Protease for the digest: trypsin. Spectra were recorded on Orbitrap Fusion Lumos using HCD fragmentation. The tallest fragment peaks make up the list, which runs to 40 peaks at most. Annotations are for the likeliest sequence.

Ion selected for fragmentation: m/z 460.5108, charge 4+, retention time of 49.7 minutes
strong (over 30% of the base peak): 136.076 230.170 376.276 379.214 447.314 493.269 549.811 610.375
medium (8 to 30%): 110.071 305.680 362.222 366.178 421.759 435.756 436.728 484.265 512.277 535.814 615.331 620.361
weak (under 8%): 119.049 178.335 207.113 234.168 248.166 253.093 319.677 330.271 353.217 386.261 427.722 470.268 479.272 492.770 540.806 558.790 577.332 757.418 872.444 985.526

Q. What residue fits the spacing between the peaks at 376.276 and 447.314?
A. It works out to 71.038, which fits alanine (A) (residue mass 71.037).

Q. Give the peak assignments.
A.
376.276,y1+
447.314,y2+
610.375,y3+
366.178,b3+
362.222,b4++
435.756,b5++
985.526,b6+
493.269,b6++
549.811,b7++
615.331,b8++
353.217,b4-H2O++
484.265,b6-H2O++
540.806,b7-H2O++
253.093,internal DH
620.361,internal K(+229.16)FD
757.418,internal DHK(+229.16)F
110.071,Imm-H
136.076,Imm-Y
230.170,cleaved tag

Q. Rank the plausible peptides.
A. LDHK(+229.16)FDLMYAK(+229.16), probability 0.99

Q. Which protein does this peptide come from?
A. Tubulin alpha chain-like 3 (TUBAL3, A6NHL2), residues 398 to 408; number of other genes with the same peptide: 6.

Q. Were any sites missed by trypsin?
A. 1; cleavage was missed after K4.

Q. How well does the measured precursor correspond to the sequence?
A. Error in ppm: -1.4 (calculated m/z 460.5114).

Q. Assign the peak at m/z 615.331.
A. Assignment for m/z 615.331: b8++, i.e. the first 8 residues (LDHKFDLM), charge 2+.